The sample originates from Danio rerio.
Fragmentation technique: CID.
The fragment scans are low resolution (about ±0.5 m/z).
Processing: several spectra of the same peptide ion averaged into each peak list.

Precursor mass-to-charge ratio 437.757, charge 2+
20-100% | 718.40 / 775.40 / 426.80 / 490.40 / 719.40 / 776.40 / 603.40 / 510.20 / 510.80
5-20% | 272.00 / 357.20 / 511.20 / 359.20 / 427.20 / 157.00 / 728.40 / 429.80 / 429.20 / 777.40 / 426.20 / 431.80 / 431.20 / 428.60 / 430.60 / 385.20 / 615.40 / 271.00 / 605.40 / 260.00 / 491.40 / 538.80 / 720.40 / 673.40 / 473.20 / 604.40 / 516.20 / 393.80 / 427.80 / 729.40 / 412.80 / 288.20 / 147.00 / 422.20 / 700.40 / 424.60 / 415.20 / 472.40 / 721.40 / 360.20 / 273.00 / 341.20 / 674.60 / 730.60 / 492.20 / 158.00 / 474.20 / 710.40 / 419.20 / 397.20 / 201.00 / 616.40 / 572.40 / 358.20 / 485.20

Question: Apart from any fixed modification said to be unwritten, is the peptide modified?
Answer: No, none to report.

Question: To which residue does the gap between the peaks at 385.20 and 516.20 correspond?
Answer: Peak-to-peak difference 131.00; matches methionine (M), residue mass 131.04.

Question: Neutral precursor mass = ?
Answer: A neutral mass of 873.499 Da follows from (m/z − 1.00728) × 2.

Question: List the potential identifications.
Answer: VGDIMVIK
Chance of being right: 0.99

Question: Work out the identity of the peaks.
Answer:
y1: 147.00
b2: 157.00
b3: 272.00
y3-H2O: 341.20
a4: 357.20
y3: 359.20
b4: 385.20
p-H2O 2+: 428.60
y4: 490.40
y4 iso1: 491.40
b5: 516.20
y5: 603.40
y5 iso1: 604.40
b6: 615.40
b6 iso1: 616.40
b7-H2O: 710.40
y6: 718.40
y6 iso1: 719.40
b7: 728.40
b7 iso1: 729.40
y7: 775.40
y7 iso1: 776.40

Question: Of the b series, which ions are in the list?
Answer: b2, b3, b4, b5, b6 and b7.